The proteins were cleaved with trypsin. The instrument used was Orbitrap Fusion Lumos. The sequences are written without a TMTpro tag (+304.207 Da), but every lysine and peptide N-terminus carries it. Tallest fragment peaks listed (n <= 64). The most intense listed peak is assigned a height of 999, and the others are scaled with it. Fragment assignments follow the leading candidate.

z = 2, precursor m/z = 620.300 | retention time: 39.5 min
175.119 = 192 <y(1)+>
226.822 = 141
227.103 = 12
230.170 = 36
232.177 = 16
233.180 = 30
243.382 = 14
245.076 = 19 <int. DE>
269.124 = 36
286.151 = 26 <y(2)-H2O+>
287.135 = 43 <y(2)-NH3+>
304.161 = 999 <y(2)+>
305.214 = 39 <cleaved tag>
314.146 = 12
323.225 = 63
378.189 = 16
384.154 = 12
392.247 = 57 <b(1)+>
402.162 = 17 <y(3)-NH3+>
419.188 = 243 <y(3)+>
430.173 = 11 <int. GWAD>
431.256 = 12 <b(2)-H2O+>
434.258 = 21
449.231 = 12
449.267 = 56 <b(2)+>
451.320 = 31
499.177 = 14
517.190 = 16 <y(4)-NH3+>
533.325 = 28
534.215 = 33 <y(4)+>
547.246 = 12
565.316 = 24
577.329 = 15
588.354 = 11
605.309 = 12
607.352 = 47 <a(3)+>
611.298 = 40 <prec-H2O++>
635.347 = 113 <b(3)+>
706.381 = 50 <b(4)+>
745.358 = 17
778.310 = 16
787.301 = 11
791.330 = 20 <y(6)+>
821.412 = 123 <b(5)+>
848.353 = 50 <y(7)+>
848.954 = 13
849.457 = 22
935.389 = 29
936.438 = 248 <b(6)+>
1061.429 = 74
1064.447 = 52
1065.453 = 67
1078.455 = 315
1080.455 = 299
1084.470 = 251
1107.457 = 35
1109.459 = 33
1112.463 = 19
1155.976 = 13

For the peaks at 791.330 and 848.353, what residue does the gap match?
The residue mass of glycine (G) is 57.021, which matches the gap of 57.023.

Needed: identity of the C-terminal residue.
Arginine, written R.

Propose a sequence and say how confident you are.
SGWADDER, probability 0.99

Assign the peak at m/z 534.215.
m/z: 534.215 | Ion: y(4)+ | Description: the last 4 residues (DDER), charge 1+

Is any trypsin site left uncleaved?
No, none.

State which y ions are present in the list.
y1, y2, y3, y4, y6 and y7.

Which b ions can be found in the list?
b1, b2, b3, b4, b5 and b6.